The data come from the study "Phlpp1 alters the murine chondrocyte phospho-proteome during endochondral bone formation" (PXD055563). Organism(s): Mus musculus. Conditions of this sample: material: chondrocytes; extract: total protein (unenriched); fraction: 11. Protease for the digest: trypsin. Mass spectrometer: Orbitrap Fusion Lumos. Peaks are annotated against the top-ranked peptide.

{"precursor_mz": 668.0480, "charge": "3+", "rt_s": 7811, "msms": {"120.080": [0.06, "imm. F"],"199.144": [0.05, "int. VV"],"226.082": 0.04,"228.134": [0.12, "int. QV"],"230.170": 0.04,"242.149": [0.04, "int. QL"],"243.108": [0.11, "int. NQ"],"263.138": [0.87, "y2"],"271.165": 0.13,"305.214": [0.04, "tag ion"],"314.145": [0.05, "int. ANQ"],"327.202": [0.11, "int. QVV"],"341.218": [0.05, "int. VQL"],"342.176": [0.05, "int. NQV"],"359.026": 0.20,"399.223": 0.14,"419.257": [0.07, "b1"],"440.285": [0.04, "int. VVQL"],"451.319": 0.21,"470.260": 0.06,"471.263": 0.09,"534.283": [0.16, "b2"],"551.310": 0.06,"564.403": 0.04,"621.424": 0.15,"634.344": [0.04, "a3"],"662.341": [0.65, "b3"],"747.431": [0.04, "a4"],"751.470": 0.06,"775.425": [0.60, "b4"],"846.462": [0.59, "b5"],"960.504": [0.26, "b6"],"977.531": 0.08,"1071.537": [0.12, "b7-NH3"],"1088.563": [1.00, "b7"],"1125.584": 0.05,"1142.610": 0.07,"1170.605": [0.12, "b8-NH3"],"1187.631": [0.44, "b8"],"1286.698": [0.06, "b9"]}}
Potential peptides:
1. [TMTpro]-NDQLANQVVVQLLPF - 99%
Share of listed intensity explained: 80%
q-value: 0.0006
Protein: HEAT repeat-containing protein 1 (Heatr1, G3X9B1)
Protein's organism: Mus musculus
Order not fixed by the main ion series: V10-L13, P14-F15